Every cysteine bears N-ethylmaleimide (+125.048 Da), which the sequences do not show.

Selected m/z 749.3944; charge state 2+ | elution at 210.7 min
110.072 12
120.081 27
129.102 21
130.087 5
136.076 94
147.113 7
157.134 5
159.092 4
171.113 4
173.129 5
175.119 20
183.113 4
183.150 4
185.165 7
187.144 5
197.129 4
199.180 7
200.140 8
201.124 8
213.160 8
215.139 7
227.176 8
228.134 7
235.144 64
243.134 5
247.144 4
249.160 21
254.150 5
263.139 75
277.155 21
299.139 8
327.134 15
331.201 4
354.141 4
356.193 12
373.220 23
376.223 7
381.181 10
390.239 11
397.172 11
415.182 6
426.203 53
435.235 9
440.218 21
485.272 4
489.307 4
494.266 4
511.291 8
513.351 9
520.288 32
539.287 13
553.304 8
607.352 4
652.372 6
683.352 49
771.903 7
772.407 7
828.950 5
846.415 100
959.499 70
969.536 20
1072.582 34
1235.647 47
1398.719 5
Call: VYYLLYYFPTR
Match confidence: 0.99
Other contenders: -
Modifications: none
Formula: C77H104N14O17
Mass error: +2.6 ppm
Explained intensity: 77%
Protein: Protein virilizer (vir, Q9W1R5)
Location: 1144-1154
Peak annotations:
110.072 12 ?
120.081 27 imm. F
129.102 21 ?
130.087 5 ?
136.076 94 imm. Y
147.113 7 ?
157.134 5 ?
159.092 4 ?
171.113 4 ?
173.129 5 ?
175.119 20 y1
183.113 4 ?
183.150 4 ?
185.165 7 ?
187.144 5 ?
197.129 4 ?
199.180 7 internal LL-CO
200.140 8 ?
201.124 8 ?
213.160 8 ?
215.139 7 ?
227.176 8 internal LL
228.134 7 ?
235.144 64 a2
243.134 5 ?
247.144 4 ?
249.160 21 internal YL-CO
254.150 5 ?
263.139 75 b2
277.155 21 internal YL
299.139 8 internal YY-CO
327.134 15 internal YY
331.201 4 ?
354.141 4 ?
356.193 12 y3-NH3
373.220 23 y3
376.223 7 ?
381.181 10 ?
390.239 11 internal YLL
397.172 11 ?
415.182 6 ?
426.203 53 b3
435.235 9 ?
440.218 21 internal YYL
485.272 4 ?
489.307 4 ?
494.266 4 ?
511.291 8 a4
513.351 9 ?
520.288 32 y4
539.287 13 b4
553.304 8 internal YYLL
607.352 4 ?
652.372 6 b5
683.352 49 y5
771.903 7 ?
772.407 7 ?
828.950 5 ?
846.415 100 y6
959.499 70 y7
969.536 20 ?
1072.582 34 y8
1235.647 47 y9
1398.719 5 y10

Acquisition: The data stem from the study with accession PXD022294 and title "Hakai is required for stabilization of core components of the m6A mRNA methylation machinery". Sample source (organism): Drosophila melanogaster. Recorded for this sample: strain: S2R+; material: cells; genotype: control knockdown (lacZ dsRNA). Enzymatic digestion was performed using trypsin. Instrument: Q Exactive Plus (fragmentation by HCD).